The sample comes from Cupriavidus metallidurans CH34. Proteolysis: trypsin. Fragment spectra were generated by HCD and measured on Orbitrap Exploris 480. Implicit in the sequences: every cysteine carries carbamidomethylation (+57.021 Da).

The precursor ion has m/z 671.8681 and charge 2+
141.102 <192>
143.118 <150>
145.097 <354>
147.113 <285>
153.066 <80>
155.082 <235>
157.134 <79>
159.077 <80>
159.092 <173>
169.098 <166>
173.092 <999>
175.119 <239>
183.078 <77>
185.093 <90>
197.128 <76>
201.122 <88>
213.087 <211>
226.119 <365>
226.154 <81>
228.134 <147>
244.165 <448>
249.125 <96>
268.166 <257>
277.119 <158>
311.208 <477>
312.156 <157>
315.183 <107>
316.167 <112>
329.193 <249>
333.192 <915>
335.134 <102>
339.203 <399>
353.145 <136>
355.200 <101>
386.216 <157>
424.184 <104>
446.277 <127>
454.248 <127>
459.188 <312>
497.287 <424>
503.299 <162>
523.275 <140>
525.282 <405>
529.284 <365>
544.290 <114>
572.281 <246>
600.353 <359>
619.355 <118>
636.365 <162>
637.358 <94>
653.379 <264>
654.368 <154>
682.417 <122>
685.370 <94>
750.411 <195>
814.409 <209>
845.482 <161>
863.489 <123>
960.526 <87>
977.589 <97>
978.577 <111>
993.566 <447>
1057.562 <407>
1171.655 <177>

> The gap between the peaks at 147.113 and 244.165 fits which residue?
For a gap of 97.052, the match is proline (P), with residue mass 97.053.

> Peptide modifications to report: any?
Yes, specifically oxidation on M7.

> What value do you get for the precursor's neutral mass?
Using (m/z − 1.00728) × 2, the mass is 1341.722 Da.

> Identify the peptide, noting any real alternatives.
TAIPDVM[+15.9949]IIEPK
How sure: 99%

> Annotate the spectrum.
y(1) +K: 147.113
y(2) +P: 244.165
y(7): 845.482
y(9) +PD: 1057.562
y(9)++: 529.284
b(2) +TA: 173.092
y(2)-H2O: 226.154
y(3)-H2O: 355.200
y(6)-CH4SO: 682.417
y(9)-CH4SO: 993.566
y(9)-CH4SO++: 497.287
b(2)-H2O: 155.082
b(3)-H2O: 268.166
a(2): 145.097
internal-PDV: 312.156
internal-PDVM[+15.9949]: 459.188

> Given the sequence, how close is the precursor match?
Calculated m/z 671.8680 implies an error of +0.2 ppm.

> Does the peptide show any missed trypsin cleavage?
The peptide contains none.

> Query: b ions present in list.
b2.

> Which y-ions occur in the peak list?
y1, y2, y7 and y9.